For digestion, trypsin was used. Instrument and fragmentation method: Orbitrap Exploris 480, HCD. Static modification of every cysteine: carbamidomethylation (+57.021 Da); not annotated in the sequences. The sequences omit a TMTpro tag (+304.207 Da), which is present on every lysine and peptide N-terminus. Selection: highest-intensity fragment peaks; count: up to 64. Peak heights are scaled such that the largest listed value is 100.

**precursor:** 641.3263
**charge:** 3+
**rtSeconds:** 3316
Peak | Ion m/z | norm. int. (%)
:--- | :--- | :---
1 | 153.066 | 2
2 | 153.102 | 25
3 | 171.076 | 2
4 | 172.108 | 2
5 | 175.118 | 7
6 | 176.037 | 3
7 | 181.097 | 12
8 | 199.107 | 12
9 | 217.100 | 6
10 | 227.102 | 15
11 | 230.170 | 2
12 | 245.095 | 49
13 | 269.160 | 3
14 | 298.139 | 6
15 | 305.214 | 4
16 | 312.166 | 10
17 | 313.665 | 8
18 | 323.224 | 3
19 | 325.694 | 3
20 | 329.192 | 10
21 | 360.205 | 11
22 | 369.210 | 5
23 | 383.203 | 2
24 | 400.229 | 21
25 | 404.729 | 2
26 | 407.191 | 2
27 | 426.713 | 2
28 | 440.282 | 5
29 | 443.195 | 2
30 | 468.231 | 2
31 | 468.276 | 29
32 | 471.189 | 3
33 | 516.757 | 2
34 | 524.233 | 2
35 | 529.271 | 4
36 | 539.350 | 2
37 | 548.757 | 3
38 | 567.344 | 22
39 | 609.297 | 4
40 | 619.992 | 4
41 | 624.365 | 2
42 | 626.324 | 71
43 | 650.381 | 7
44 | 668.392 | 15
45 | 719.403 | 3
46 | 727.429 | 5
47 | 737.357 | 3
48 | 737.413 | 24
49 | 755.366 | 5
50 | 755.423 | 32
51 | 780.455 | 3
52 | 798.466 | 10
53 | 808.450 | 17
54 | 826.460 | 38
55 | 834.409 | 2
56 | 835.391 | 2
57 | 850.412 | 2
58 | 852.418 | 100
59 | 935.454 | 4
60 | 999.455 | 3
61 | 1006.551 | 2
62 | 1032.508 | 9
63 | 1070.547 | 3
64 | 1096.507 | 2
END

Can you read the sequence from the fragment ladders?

Precursor m/z 641.3263 at 3+ works out to 1920.957 Da neutral mass.

y ladder (C-terminus first), start = water + proton (19.018):
y1 175.118: +156.100 = R
y3 329.192: +154.074 = a gap that may be G + P (this step gives no order)
y4 400.229: +71.037 = A
y5 529.271: +129.042 = maybe E
y6 626.324: +97.053 = P
y7 755.366: +129.042 = E
y8 852.418: +97.052 = P
y9 999.455: +147.037 = M(+15.99)
y10 1096.507: +97.052 = P
From the last y ion to the whole peptide (MH+): 825.46 = unidentified residues

The b ladder begins at 1.007 (a proton) and is read from the N-terminus:
b1 468.276: +467.269 = Y with the terminal +304.21
b2 567.344: +99.068 = V
b3 668.392: +101.048 = T
b4 755.423: +87.031 = S
b5 826.460: +71.037 = A
b7 1070.547: +244.087 = a gap that may be D + E, or M(+15.99) + P (this step gives no order)

So far the sequence reads YVTSAPM(+15.99)PEP{129.042}A{154.074}R, with masses in place of the unread parts.

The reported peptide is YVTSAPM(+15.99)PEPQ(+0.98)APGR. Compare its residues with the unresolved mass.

129.042 = Q(+0.98) (calculated 129.043)
154.074 = PG (calculated 154.074)
Its calculated mass is 1920.958 Da, and the precursor gives 1920.957.

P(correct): 0.95
Runners-up: YVTSAP(+15.99)MPEPQ(+0.98)APGR: 0.05
Peak annotations under the best match: {"175.118": "y1", "199.107": "internal PE-CO", "217.100": "internal PM(+15.99)-CO", "227.102": "internal PE", "245.095": "internal PM(+15.99)", "298.139": "internal PQ(+0.98)A", "305.214": "cleaved tag", "312.166": "y3-NH3", "313.665": "y6++", "329.192": "y3", "383.203": "y4-NH3", "400.229": "y4", "426.713": "y8++", "440.282": "a1", "468.276": "b1", "471.189": "internal PM(+15.99)PE", "516.757": "y10-CH4SO++", "524.233": "internal PEPQ(+0.98)A", "529.271": "y5", "539.350": "a2", "548.757": "y10++", "567.344": "b2", "609.297": "y6-NH3", "619.992": "prec-CH4SO+++", "626.324": "y6", "650.381": "b3-H2O", "668.392": "b3", "727.429": "a4", "737.357": "y7-H2O", "737.413": "b4-H2O", "755.366": "y7", "755.423": "b4", "798.466": "a5", "808.450": "b5-H2O", "826.460": "b5", "834.409": "y8-H2O", "835.391": "y8-NH3", "852.418": "y8", "935.454": "y9-CH4SO", "999.455": "y9", "1006.551": "b7-CH4SO", "1032.508": "y10-CH4SO", "1070.547": "b7", "1096.507": "y10"}